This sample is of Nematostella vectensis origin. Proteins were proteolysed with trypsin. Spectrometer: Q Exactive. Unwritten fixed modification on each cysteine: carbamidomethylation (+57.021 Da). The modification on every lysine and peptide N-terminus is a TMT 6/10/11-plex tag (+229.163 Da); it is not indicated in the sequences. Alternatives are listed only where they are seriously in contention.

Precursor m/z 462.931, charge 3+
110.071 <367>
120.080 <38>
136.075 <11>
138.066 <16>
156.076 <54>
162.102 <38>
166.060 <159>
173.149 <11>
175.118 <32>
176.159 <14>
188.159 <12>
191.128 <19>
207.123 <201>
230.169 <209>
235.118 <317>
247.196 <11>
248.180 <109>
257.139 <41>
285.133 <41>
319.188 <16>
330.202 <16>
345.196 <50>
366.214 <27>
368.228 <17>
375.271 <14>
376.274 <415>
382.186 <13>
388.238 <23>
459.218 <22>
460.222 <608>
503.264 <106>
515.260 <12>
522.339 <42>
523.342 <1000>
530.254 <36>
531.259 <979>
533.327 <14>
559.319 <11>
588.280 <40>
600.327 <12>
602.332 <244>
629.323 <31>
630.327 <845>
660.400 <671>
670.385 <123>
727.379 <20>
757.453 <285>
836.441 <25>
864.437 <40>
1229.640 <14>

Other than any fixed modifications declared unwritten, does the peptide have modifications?
No modification to report.

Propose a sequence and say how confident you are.
DDAVPHFK
Assignment confidence: 99%

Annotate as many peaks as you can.
110.071 → imm. H
120.080 → imm. F
207.123 → int(PH-CO)
230.169 → cleaved tag
235.118 → int(PH)
257.139 → int(HF-CO)
285.133 → int(HF)
345.196 → b1
376.274 → y1
382.186 → int(PHF)
460.222 → b2
503.264 → a3
523.342 → y2
531.259 → b3
602.332 → a4
630.327 → b4
660.400 → y3
727.379 → b5
757.453 → y4
836.441 → a6
864.437 → b6